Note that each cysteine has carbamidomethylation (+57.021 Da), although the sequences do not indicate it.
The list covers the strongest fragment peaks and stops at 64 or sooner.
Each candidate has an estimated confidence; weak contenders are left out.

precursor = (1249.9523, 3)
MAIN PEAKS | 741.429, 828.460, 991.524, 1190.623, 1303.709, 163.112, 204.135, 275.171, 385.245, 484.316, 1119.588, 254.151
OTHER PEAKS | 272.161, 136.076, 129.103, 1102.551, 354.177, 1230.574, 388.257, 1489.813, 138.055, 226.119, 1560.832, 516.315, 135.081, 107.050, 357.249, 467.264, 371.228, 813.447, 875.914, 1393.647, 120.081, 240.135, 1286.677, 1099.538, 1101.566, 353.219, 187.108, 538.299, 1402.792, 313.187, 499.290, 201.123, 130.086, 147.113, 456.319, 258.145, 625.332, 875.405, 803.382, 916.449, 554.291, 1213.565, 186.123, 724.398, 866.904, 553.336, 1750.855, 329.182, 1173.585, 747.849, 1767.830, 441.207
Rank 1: ASLLVSNQN[Deamidated]GNMYTSSVYGSLASVLAQYSPQQLAGK (85%); or ASLLVSNQNGN[Deamidated]MYTSSVYGSLASVLAQYSPQQLAGK (10%)
The peaks do not settle the modification site.
Modifications: deamidation on N9 | Elemental formula: C163H259N43O56S | Calculated monoisotopic mass: 3746.8462 Da | Share of listed intensity explained: 86% | Protein match: Hydroxymethylglutaryl-CoA synthase, cytoplasmic (HMGCS1, Q01581) | Protein positions: 333-368 | Taxon: Homo sapiens | Neutral mass: 3746.835 Da | Order not fixed by the main ion series: A1-L3, S6-Q8, N9-N11, T14-V17, Y18-L21, P30-Q31
Peaks accounted for for the first candidate:
- y1+, 147.113
- y2+, 204.135
- y3+, 275.171
- y4+, 388.257
- y5+, 516.315
- y7+, 741.429
- y8+, 828.460
- y9+, 991.524
- y10+, 1119.588
- y11+, 1190.623
- y12+, 1303.709
- y13+, 1402.792
- y14+, 1489.813
- y15+, 1560.832
- b3+, 272.161
- b4+, 385.245
- b5+, 484.316
- b8+, 813.447
- b11+, 1099.538
- b12+, 1230.574
- b13+, 1393.647
- b17+, 1767.830
- y1-H2O+, 129.103
- y1-NH3+, 130.086
- y2-H2O+, 186.123
- y2-NH3+, 187.108
- y3-NH3+, 258.145
- y4-NH3+, 371.228
- y5-NH3+, 499.290
- y7-NH3+, 724.398
- y10-H2O+, 1101.566
- y10-NH3+, 1102.551
- y11-NH3+, 1173.585
- y12-NH3+, 1286.677
- b3-H2O+, 254.151
- b6-H2O+, 553.336
- b12-NH3+, 1213.565
- a4+, 357.249
- a5+, 456.319
- internal-SL, 201.123
- internal-PQ, 226.119
- internal-LAQ, 313.187
- internal-GSLA, 329.182
- internal-PQQ, 354.177
- internal-SPQQ, 441.207
- internal-PQQL, 467.264
- internal-PQQLA, 538.299
- imm. Y, 136.076

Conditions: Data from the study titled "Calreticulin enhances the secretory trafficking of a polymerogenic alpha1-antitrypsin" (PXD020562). Source organism: Homo sapiens. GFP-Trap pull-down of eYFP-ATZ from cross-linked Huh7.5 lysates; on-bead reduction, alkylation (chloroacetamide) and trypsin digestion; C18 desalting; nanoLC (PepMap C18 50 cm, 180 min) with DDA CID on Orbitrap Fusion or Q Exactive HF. Experimental condition: strain: Huh7.5; material: hepatoma cells; treatment: transfected with eYFP-ATZ; extract: GFP-Trap pull-down of eYFP-ATZ. Proteins were subjected to digestion with trypsin. Fragmentation technique: HCD.